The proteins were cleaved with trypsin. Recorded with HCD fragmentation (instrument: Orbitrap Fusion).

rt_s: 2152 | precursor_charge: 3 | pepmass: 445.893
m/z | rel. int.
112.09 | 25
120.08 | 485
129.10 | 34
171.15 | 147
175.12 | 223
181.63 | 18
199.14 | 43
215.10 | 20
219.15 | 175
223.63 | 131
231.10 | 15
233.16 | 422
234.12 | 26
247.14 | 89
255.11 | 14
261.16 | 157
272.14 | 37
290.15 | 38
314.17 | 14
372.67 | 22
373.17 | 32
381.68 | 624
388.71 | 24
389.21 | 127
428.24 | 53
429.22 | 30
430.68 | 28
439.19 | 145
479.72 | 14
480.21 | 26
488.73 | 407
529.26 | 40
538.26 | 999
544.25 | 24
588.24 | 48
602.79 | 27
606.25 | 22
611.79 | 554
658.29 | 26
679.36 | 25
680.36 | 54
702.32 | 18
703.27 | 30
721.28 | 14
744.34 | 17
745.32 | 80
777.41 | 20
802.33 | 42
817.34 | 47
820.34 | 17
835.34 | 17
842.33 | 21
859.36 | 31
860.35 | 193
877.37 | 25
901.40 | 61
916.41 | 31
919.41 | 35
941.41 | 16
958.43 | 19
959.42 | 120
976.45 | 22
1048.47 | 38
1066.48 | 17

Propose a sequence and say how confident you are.
IFVVDSNDRDR
Estimated probability: 99%

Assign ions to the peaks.
112.09 is imm. R-NH3, 120.08 is imm. F, 171.15 is internal VV-CO, 175.12 is y1, 199.14 is internal VV, 215.10 is internal VD, 219.15 is internal FV-CO, 223.63 is y3^2+, 233.16 is a2, 247.14 is internal FV, 261.16 is b2, 272.14 is y2-H2O, 290.15 is y2, 314.17 is internal VVD, 372.67 is y6-H2O^2+, 373.17 is y6-NH3^2+, 381.68 is y6^2+, 428.24 is y3-H2O, 429.22 is y3-NH3, 430.68 is y7-NH3^2+, 439.19 is y7^2+, 479.72 is y8-H2O^2+, 480.21 is y8-NH3^2+, 488.73 is y8^2+, 529.26 is y9-H2O^2+, 538.26 is y9^2+, 544.25 is y4-NH3, 602.79 is y10-H2O^2+, 611.79 is y10^2+, 658.29 is y5-NH3, 744.34 is y6-H2O, 745.32 is y6-NH3, 859.36 is y7-H2O, 860.35 is y7-NH3, 877.37 is y7, 958.43 is y8-H2O, 959.42 is y8-NH3, 976.45 is y8